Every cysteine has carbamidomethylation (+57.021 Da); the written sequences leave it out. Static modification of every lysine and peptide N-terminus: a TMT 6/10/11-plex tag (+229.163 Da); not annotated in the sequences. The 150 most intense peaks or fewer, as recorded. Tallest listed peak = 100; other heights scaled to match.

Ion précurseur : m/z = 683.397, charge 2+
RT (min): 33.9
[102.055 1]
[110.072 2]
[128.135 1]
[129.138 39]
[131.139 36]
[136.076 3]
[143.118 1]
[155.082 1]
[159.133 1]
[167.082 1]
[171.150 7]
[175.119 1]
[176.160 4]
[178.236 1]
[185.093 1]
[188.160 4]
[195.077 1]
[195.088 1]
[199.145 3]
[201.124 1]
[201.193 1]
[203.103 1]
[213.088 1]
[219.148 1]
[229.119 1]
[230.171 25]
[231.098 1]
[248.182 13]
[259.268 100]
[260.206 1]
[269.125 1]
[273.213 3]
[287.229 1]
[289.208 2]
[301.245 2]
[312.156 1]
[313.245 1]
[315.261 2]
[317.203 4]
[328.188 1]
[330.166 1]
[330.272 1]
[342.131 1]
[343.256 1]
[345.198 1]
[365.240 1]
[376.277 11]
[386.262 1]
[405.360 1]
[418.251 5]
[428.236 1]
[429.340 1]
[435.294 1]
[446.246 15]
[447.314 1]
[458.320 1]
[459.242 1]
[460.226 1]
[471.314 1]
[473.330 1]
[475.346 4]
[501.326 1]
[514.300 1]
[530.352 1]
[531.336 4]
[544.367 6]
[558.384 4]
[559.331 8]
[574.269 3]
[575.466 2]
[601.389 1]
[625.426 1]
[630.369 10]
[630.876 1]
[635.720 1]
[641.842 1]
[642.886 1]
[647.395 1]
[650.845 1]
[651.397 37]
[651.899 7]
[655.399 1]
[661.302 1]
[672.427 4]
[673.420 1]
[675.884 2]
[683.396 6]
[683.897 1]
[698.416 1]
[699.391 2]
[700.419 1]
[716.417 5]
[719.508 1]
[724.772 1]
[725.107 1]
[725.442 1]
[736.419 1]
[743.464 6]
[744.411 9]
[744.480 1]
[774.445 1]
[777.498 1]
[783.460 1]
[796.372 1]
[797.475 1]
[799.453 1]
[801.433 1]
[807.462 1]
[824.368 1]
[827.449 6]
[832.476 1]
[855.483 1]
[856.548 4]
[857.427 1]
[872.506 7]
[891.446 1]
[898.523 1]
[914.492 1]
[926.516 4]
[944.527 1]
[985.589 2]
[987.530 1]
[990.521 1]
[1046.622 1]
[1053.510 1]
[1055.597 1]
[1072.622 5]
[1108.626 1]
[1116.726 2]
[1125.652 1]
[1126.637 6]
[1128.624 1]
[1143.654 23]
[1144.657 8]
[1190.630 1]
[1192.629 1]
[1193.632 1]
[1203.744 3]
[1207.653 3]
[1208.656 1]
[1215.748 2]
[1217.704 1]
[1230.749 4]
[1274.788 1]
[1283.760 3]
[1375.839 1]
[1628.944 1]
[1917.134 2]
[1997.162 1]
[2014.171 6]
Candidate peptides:
* SEIANM[+15.9949]VK - 0.99
Modified residues: oxidation on M6
Chemical formula: C53[13C]8H106N12[15N]2O18S
Calculated monoisotopic mass: 1364.7739 Da
Explained intensity: 47%
Bonds covered: 7 of 7
Protein: Glycolate oxidase subunit GlcD (glcD, P94535)
Organism: Bacillus subtilis
Measured neutral mass: 1364.779 Da
Marked peaks: 102.055 = immonium E | 128.135 = reporter ion | 129.138 = reporter ion | 131.139 = reporter ion | 230.171 = tag ion | 289.208 = a1 | 317.203 = b1 | 376.277 = y1 | 418.251 = a2 | 428.236 = b2-H2O | 446.246 = b2 | 458.320 = y2-NH3 | 475.346 = y2 | 531.336 = a3 | 558.384 = y3-CH4SO | 559.331 = b3 | 630.369 = b4 | 651.397 = parent-CH4SO++ | 651.899 = parent-CH4SO++ iso1 | 672.427 = y4-CH4SO | 683.396 = parent++ | 683.897 = parent++ iso1 | 716.417 = a5 | 736.419 = y4 | 743.464 = y5-CH4SO | 744.411 = b5 | 807.462 = y5 | 827.449 = b6-CH4SO | 856.548 = y6-CH4SO | 891.446 = b6 | 926.516 = b7-CH4SO | 985.589 = y7-CH4SO | 990.521 = b7

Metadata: Sample organism: Bacillus subtilis PY79. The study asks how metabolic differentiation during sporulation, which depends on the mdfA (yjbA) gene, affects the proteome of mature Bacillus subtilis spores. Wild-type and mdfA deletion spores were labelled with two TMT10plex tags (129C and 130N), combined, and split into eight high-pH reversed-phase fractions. Protease: trypsin. Acquisition was done on Orbitrap Fusion.